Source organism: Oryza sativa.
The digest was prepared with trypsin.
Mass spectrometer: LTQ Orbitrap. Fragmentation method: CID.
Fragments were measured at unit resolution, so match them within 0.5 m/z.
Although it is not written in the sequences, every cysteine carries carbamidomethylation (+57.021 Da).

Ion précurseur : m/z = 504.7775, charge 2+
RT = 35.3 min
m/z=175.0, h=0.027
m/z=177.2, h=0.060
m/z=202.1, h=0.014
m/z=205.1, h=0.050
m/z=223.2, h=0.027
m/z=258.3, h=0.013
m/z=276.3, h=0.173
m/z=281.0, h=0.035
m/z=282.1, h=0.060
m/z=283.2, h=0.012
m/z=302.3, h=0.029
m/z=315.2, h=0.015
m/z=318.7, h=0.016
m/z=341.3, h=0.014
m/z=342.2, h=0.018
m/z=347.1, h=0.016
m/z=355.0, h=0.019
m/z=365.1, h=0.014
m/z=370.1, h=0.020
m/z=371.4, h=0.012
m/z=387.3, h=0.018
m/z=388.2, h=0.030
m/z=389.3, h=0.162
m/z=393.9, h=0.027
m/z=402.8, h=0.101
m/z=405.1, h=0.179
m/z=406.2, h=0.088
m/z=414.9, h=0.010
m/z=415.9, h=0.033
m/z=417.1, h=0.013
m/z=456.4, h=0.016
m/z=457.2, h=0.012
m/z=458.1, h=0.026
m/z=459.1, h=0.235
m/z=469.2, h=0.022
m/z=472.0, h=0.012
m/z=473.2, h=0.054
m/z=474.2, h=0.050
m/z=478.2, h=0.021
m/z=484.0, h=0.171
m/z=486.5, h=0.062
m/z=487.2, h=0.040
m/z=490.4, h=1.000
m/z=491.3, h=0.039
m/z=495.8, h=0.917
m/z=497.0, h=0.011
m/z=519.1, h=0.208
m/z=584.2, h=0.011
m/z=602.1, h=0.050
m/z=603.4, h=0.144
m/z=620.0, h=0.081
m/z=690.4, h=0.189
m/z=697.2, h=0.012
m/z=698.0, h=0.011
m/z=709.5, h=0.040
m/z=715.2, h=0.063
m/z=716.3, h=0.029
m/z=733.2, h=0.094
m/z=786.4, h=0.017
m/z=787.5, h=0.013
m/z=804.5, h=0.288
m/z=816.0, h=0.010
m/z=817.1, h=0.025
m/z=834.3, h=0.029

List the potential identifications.
GFNSITLTR [99%]

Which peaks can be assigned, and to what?
175.0 is y1, 177.2 is a2, 205.1 is b2, 276.3 is y2, 388.2 is b4-18, 389.3 is y3, 402.8 is y7^2+, 473.2 is y4-17, 490.4 is y4, 495.8 is precursor-18^2+, 519.1 is b5, 602.1 is b6-18, 603.4 is y5, 690.4 is y6, 715.2 is b7-18, 733.2 is b7, 804.5 is y7, 834.3 is b8

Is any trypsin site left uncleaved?
Count: 0.